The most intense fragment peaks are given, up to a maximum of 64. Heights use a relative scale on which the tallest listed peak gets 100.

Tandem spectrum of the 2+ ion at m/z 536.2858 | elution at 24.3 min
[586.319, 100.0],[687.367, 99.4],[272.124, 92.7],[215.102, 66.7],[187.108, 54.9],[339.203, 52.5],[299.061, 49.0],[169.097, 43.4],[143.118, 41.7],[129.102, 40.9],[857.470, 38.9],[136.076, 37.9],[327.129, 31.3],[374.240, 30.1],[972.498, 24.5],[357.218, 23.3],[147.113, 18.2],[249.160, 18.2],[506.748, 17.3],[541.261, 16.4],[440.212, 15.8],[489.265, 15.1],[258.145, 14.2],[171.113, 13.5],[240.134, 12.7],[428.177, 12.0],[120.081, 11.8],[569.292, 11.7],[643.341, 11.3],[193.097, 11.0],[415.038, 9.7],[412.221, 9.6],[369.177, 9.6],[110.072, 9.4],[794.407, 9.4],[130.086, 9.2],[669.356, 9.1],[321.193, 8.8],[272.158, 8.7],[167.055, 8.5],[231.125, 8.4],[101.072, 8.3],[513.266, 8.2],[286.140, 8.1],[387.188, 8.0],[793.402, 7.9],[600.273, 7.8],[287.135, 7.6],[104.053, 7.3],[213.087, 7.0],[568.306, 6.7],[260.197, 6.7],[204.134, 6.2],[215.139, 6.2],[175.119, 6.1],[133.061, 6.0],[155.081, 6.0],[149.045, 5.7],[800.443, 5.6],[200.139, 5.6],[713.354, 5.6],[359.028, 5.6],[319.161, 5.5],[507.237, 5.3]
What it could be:
1) VDGITPDNLK: secure
Modifications: none
Molecular formula: C46H78N12O17
Precursor mass error: -3.5 ppm
Share of listed intensity explained: 61%
Backbone bonds with an ion: 9 of 9
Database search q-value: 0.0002
Protein: C3/C5 convertase (LOC106602980, A0A1S3RH23)
Protein's organism: Salmo salar
Neutral mass: 1070.557 Da
Labelled peaks:
y1-18	129.102
y1-17	130.086
GI-28 internal	143.118
y1	147.113
GI internal	171.113
a2	187.108
PD internal	213.087
b2	215.102
IT internal	215.139
y2	260.197
b3	272.124
GIT internal	272.158
DGI internal	286.140
PDN internal	327.129
y3	374.240
DGIT internal	387.188
TPDN internal	428.177
PDNL internal	440.212
y4	489.265
y5-18	568.306
y5-17	569.292
y5	586.319
y6-18	669.356
y6	687.367
y8	857.470
y9	972.498

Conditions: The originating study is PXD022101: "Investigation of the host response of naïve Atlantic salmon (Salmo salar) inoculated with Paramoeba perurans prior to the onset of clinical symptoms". Material from Salmo salar was analysed. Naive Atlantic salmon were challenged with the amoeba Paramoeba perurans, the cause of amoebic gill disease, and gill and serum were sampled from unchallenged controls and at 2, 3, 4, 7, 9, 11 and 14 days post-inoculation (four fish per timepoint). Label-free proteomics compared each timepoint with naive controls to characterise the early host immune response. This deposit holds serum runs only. The sample: material: blood serum. The peptides come from proteins digested with trypsin. Instrument: Q Exactive, HCD.